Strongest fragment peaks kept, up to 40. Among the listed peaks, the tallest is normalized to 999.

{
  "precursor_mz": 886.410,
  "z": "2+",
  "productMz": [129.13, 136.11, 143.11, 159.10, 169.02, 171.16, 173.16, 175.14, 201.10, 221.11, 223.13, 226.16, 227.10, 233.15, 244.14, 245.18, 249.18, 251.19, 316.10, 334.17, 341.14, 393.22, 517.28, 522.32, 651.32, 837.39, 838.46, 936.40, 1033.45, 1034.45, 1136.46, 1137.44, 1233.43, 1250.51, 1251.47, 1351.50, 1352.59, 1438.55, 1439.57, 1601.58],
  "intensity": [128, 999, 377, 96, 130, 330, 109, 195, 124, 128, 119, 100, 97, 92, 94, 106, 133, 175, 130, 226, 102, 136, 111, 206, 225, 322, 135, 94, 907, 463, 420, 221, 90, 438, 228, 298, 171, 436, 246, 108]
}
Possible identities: {"AVYSTNCPVWEEAFR": 0.99}
Mods: none | Molecular formula: C80H114N20O24S | Calculated monoisotopic mass: 1770.8036 Da | Share of listed intensity explained: 80% | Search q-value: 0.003 | Protein's organism: Homo sapiens | Observed mass: 1770.805 Da | Stretches of unproven order: A1-V2, S4-T5, A13-F14
Matched peaks: 175.14 (y1) | 393.22 (y3) | 651.32 (y5) | 837.39 (y6) | 936.40 (y7) | 1033.45 (y8) | 517.28 (y8²⁺) | 1136.46 (y9) | 1250.51 (y10) | 1438.55 (y12) | 1601.58 (y13) | 171.16 (b2) | 334.17 (b3) | 316.10 (b3-H2O) | 1233.43 (b11-NH3) | 143.11 (a2) | 522.32 (y4 or b5) | 1351.50 (y11 or a12) | 136.11 (immonium Y) | 159.10 (immonium W) | 838.46 (y6+i) | 1034.45 (y8+i) | 1137.44 (y9+i) | 1251.47 (y10+i) | 1439.57 (y12+i)

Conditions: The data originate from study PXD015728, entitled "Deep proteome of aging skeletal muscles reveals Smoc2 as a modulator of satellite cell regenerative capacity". In terms of species, the sample is from Homo sapiens. Cleavage enzyme: trypsin. The peptides were measured on Orbitrap Fusion Lumos. Fragment masses are of low resolution, good to about 0.5 m/z.